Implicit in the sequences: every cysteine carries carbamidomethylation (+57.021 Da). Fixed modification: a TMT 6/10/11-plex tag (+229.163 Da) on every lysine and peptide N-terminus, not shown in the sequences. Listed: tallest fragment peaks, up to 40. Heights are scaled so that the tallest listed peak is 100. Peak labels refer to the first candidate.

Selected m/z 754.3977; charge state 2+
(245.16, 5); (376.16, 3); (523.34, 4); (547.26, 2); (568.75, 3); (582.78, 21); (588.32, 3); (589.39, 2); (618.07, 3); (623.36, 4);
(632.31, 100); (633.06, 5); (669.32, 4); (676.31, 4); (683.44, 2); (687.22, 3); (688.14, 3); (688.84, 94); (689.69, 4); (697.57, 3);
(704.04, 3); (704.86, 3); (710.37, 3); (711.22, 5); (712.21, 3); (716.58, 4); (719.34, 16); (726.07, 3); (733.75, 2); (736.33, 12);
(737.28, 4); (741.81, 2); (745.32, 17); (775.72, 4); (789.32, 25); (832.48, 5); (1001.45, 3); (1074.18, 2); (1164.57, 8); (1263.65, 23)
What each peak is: b5 at 789.32, b9 at 1263.65, precursor-18^2+ at 745.32, y6 at 719.34, b8 at 1164.57, y7 at 832.48, y2 at 245.16, b4 at 676.31, b7 at 1001.45, b3 at 547.26
Best candidate: DAMELPDYVLL
P(correct): 0.99
Modifications: only the fixed ones
Monoisotopic mass: 1506.7843 Da
Precursor error: -2.3 ppm
Share of listed intensity explained: 26%
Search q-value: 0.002
Protein's organism: Rattus norvegicus
Neutral mass: 1506.781 Da
Cleavage: one end was not made by the enzyme
Order not shown by the fragments: D1-M3, P6-D7

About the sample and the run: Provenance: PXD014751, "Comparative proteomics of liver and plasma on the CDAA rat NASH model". The sample was prepared from Rattus norvegicus. Sample details: strain: Han Wistar (RjHan:WI); time: 12 weeks on diet; diet: CDAA and CSAA animals mixed in one TMT plex. Protease used: trypsin. Precursors were fragmented using CID; instrument: Orbitrap Fusion Lumos. Fragments were measured at unit resolution, so match them within 0.5 m/z.